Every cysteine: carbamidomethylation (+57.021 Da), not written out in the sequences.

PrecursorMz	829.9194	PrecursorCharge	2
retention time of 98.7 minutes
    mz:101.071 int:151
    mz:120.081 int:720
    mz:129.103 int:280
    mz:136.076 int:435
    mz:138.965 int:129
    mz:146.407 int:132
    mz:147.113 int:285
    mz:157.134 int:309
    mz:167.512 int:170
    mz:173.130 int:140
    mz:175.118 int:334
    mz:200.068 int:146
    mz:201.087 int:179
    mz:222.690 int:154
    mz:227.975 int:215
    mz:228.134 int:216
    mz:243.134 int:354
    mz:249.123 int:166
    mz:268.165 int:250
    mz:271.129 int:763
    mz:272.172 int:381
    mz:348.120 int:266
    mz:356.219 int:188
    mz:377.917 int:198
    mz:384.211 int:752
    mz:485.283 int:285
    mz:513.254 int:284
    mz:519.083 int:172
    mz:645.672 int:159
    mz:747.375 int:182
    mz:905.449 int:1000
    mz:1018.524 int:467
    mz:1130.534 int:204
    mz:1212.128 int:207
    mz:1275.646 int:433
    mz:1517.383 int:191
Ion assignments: y8 (905.449), b2 (271.129), b3 (384.211), imm(F) (120.081), y9 (1018.524), y11 (1275.646), y2 (272.172), a2 (243.134), y1 (175.118), y4 (485.283), b4 (513.254), a3 (356.219), y6 (747.375), imm(Q) (101.071)
Sequence: [Formyl]-ELLEQISAFDNVPR
How sure: 0.90
Formula: C73H115N19O25; Theoretical neutral mass: 1657.8312 Da; Explained intensity: 58%; Backbone bonds with an ion: 9 of 13; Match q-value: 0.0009; Source protein: Cell growth-regulating nucleolar protein (LYAR, Q9NX58); Residues: 96-109; Species: Homo sapiens; Measured neutral mass: 1657.824 Da

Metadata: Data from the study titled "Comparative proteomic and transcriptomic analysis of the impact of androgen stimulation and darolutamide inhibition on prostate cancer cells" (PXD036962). The sample was prepared from Homo sapiens. Conditions of this sample: strain: VCaP; material: prostate cancer cell line. Cleaved with trypsin. Precursors were fragmented using HCD; instrument: Q Exactive Plus.